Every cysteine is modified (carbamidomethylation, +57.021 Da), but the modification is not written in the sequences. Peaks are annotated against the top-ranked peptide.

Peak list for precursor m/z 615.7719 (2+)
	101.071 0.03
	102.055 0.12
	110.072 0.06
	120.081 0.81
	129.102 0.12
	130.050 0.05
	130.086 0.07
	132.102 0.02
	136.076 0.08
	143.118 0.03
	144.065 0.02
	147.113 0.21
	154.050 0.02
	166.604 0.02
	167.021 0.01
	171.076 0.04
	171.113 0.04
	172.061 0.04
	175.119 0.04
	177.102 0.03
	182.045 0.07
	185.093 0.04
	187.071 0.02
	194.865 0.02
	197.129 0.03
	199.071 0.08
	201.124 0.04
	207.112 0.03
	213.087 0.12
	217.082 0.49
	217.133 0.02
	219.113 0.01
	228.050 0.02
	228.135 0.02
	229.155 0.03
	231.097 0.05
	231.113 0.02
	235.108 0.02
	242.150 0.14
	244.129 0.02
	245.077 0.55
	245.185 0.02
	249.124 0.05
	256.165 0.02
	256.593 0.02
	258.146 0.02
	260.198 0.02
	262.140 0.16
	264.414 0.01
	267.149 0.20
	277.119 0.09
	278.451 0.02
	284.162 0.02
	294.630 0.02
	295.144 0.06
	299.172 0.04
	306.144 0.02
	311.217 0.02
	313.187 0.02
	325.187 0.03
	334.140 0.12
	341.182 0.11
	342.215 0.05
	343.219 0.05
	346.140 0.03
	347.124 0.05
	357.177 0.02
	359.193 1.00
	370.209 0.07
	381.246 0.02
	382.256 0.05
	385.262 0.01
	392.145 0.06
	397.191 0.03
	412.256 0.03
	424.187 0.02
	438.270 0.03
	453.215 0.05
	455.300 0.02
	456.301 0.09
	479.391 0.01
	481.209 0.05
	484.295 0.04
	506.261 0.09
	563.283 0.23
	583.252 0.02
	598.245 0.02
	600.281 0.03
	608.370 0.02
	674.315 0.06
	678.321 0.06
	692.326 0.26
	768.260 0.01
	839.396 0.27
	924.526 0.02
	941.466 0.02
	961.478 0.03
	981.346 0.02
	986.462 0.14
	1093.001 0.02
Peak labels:
147.11,y1 +K
262.14,y2 +D
359.19,y3 +P
506.26,y4 +F
563.28,y5 +G
692.33,y6 +E
839.40,y7 +F
986.46,y8 +F
245.08,b2 +N(deam)E
392.15,b3 +F
129.10,y1-H2O
130.09,y1-NH3
244.13,y2-H2O
341.18,y3-H2O
674.32,y6-H2O
228.05,b2-NH3
217.08,a2
185.09,int. PD-CO
187.07,int. EG
213.09,int. PD
249.12,int. EF-CO
267.15,int. FF-CO
277.12,int. EF
295.14,int. FF
334.14,int. FEG
424.19,int. EFF
481.21,int. FFEG
102.06,imm E
120.08,imm F
Hits: {"N(deam)EFFEGFPDK": "very strong"}
PTMs: deamidation on N1
Molecular formula: C58H75N11O19
Calculated mass: 1229.5241 Da
Precursor error: +4.2 ppm
Share of listed intensity explained: 71%
Protein match: Protein S100-A4 (S100A4, P26447)
Position in protein: 87-96
Species: Homo sapiens

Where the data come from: The specimen is from Homo sapiens. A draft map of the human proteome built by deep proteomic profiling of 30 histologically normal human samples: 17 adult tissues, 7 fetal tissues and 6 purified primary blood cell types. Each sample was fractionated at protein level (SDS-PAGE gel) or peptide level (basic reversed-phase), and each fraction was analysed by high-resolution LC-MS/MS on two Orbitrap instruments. The sample: clinical group: histologically normal; time: adult; material: lung; extract: basic reversed-phase peptide fractionation; method: basic reversed-phase fractionation, LTQ Orbitrap Velos; fraction: 18. Fragmentation = HCD.